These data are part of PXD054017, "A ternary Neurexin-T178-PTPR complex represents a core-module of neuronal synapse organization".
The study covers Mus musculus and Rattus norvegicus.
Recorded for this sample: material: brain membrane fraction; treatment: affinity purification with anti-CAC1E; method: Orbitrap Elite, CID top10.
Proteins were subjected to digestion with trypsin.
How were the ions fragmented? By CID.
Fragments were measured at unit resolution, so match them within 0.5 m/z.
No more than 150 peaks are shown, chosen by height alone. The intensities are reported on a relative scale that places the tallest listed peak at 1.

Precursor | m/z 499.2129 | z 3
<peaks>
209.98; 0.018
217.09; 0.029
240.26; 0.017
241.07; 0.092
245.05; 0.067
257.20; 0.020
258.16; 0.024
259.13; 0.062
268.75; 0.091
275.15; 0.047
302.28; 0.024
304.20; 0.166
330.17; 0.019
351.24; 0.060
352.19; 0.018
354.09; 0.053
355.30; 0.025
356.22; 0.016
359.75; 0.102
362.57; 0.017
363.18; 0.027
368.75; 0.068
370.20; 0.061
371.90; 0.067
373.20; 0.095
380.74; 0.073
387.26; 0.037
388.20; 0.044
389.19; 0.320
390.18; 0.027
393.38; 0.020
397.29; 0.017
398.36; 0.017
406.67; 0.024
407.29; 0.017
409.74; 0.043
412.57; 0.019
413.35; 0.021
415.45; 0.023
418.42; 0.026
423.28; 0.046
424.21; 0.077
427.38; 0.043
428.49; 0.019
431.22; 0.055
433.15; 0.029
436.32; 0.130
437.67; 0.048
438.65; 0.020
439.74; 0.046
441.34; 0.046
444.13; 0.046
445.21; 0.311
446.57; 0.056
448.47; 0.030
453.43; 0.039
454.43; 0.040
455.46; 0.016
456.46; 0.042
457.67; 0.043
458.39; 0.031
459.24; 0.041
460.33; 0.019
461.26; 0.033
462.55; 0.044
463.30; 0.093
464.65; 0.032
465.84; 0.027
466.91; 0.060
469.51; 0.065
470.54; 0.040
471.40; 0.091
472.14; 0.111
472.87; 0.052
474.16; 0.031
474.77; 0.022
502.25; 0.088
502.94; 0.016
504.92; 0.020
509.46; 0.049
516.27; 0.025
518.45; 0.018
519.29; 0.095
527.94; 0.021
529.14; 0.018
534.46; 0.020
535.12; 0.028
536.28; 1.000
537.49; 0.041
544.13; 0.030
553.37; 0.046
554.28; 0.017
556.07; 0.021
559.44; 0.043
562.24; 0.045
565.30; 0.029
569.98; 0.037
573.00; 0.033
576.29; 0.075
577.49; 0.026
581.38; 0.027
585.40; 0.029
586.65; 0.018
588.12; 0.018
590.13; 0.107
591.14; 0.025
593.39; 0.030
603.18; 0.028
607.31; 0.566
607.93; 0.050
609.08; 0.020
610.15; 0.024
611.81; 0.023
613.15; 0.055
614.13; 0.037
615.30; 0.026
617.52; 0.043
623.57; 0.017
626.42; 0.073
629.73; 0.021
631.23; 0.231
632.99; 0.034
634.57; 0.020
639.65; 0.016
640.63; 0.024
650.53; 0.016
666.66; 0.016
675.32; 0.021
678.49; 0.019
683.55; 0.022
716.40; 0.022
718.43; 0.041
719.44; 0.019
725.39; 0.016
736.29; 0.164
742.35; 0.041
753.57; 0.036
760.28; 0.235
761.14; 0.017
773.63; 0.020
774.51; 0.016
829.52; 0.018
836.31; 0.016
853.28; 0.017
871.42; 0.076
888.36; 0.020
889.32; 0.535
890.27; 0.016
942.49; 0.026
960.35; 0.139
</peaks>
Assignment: DEQEEEEAFNQK
Confidence: 99%
PTMs: none
Calculated mass: 1494.6110 Da
Share of listed intensity explained: 51%
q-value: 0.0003
Measured neutral mass: 1494.617 Da
Assigned peaks:
275.15 y2
389.19 y3
536.28 y4
268.75 y4^2+
607.31 y5
304.20 y5^2+
736.29 y6
245.05 b2
373.20 b3
502.25 b4
631.23 b5
760.28 b6
889.32 b7
445.21 b7^2+
960.35 b8
519.29 y4-NH3
359.75 y6-H2O^2+
436.32 b7-H2O^2+
217.09 a2
472.14 b8-H2O^2+ or b8-NH3^2+
390.18 y3 13C
761.14 b6 13C
890.27 b7 13C